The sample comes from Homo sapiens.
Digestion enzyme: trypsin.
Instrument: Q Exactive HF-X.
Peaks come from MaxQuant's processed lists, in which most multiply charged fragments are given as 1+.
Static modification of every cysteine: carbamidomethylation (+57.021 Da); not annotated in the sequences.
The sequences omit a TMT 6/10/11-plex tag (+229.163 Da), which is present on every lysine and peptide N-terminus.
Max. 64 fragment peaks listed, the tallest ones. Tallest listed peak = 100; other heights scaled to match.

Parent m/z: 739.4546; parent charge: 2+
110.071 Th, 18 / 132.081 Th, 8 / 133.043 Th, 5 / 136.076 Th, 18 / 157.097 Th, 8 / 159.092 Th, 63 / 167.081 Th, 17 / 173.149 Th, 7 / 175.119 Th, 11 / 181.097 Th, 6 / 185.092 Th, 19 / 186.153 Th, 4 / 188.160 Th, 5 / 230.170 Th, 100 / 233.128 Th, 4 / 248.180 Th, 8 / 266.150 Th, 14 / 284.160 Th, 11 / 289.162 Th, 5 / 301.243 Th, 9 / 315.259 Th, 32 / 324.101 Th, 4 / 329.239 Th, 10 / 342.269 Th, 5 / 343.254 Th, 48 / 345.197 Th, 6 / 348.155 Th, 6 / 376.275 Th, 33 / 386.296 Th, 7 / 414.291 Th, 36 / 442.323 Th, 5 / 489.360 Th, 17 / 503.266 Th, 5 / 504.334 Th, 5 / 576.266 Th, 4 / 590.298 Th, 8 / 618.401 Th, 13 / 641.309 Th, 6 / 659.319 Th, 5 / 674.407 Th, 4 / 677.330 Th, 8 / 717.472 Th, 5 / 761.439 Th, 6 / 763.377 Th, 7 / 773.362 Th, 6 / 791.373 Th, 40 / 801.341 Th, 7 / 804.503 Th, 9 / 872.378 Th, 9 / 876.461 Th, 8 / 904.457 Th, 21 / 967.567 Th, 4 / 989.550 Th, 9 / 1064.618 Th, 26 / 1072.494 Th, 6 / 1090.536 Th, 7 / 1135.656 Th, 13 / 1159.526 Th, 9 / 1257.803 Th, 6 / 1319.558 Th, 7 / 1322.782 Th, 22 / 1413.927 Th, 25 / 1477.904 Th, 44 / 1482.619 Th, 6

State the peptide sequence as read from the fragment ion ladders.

The precursor ion (m/z 739.4546, charge 2+) has a neutral mass of 1476.895 Da.

From the C-terminus, the y series, with water plus one proton (19.018) as its origin:
y1 376.275: +357.257 = K(+229.16)
y2 489.360: +113.085 = L/I
y3 618.401: +129.041 = E
y4 717.472: +99.071 = V
y5 804.503: +87.031 = S
y6 967.567: +163.064 = Y
y7 1064.618: +97.051 = P
y8 1135.656: +71.038 = A
MH+ minus the last y ion: 342.25 = L/I with the terminal +229.16

b series, read from the N-terminus, beginning at a proton (1.007):
b1 343.254: +342.247 = L/I with the terminal +229.16
b2 414.291: +71.037 = A
b4 674.407: +260.116 = maybe L/I + M(+15.99), or P + Y; order not shown
b5 761.439: +87.032 = S
b7 989.550: +228.111 = maybe D + L/I, or E + V, or M + P; order not shown
What is left from the last b ion to MH+ less water: 470.34 = maybe K(+229.16) + L/I; order not shown

Matched to IAPYSVEIK, 1476.896 Da calc. Caveat: nothing in these steps tells L from I.

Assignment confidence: confident
Fragment matches:
Y immonium: 136.076
cleaved tag: 230.170
a1+: 315.259
b1+: 343.254
internal PYS: 348.155
y1+: 376.275
a2+: 386.296
b2+: 414.291
y2+: 489.360
internal PYSVE: 576.266
y3+: 618.401
b4+: 674.407
y4+: 717.472
b5+: 761.439
y5+: 804.503
y6+: 967.567
b7+: 989.550
y7+: 1064.618
y8+: 1135.656
precursor+: 1477.904